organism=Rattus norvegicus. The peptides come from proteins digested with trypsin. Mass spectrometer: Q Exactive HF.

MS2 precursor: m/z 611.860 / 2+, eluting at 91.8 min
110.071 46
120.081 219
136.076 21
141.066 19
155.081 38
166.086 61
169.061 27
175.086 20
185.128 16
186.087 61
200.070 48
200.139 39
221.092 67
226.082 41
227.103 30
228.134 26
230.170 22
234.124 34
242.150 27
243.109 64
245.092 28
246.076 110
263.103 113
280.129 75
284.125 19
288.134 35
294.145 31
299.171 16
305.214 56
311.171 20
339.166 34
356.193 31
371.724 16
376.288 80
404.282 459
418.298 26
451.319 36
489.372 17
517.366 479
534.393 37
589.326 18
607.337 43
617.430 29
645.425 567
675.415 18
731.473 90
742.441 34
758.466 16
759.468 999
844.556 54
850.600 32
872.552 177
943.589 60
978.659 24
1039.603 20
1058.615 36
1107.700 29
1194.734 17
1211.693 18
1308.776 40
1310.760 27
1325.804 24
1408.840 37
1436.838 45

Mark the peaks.
m/z 120.081: immonium F
m/z 166.086: y1
m/z 185.128: internal LA
m/z 186.087: internal AN
m/z 200.139: internal NL-CO
m/z 228.134: internal NL
m/z 242.150: internal IQ
m/z 243.109: internal QN
m/z 263.103: y2-NH3
m/z 280.129: y2
m/z 299.171: internal NLA
m/z 305.214: whole tag
m/z 356.193: internal IQN
m/z 376.288: a1
m/z 404.282: b1
m/z 489.372: a2
m/z 517.366: b2
m/z 617.430: a3
m/z 645.425: b3
m/z 731.473: a4
m/z 742.441: b4-NH3
m/z 759.468: b4
m/z 844.556: a5
m/z 872.552: b5
m/z 943.589: b6

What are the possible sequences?
(tmtpro)-VIQNLANF
Estimated probability: 99%
Could also be: n/a

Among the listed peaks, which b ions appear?
b1, b2, b3, b4, b5 and b6.